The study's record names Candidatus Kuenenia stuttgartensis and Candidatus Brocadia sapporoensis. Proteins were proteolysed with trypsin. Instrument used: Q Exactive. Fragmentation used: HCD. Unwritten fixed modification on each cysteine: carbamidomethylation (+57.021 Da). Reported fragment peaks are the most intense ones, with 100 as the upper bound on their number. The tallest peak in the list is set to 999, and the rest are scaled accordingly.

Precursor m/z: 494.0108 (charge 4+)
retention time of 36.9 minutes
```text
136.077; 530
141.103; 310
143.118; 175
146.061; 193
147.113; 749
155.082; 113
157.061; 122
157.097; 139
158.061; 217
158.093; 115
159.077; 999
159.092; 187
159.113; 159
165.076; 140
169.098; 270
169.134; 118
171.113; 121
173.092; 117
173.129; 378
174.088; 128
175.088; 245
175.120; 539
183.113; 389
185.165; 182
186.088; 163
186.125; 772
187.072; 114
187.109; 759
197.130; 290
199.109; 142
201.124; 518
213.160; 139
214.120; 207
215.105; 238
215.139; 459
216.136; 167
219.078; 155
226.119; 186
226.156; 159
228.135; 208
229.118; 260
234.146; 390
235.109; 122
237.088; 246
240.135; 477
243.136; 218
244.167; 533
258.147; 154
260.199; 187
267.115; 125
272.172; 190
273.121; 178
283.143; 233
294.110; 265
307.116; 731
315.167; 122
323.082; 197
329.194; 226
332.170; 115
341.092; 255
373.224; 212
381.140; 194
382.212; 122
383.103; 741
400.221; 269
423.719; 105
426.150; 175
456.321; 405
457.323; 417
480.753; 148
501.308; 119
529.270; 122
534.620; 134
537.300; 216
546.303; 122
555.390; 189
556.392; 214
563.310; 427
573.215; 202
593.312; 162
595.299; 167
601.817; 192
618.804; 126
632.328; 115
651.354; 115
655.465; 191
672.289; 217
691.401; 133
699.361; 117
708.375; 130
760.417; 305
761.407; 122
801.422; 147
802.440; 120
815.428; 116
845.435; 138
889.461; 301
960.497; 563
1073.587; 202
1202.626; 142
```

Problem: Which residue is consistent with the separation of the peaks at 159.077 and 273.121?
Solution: Delta = 114.044; match: asparagine (N) (residue mass 114.043).

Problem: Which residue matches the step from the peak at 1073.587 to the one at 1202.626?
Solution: A difference of 129.039 is observed; it matches glutamate (E), residue mass 129.043.

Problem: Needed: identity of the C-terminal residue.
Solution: K, that is, lysine.

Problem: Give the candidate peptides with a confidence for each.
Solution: SANVGDKVEIAECRPISK
Assignment confidence: very strong, 99%
Could also be: none close

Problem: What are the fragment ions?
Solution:
m/z 147.113: y1
m/z 234.146: y2
m/z 760.417: y6
m/z 889.461: y7
m/z 960.497: y8
m/z 480.753: y8^2
m/z 1073.587: y9
m/z 537.300: y9^2
m/z 1202.626: y10
m/z 601.817: y10^2
m/z 651.354: y11^2
m/z 801.422: y14^2
m/z 534.620: y14^3
m/z 159.077: b2
m/z 273.121: b3
m/z 216.136: y2-18
m/z 400.221: int. VGDK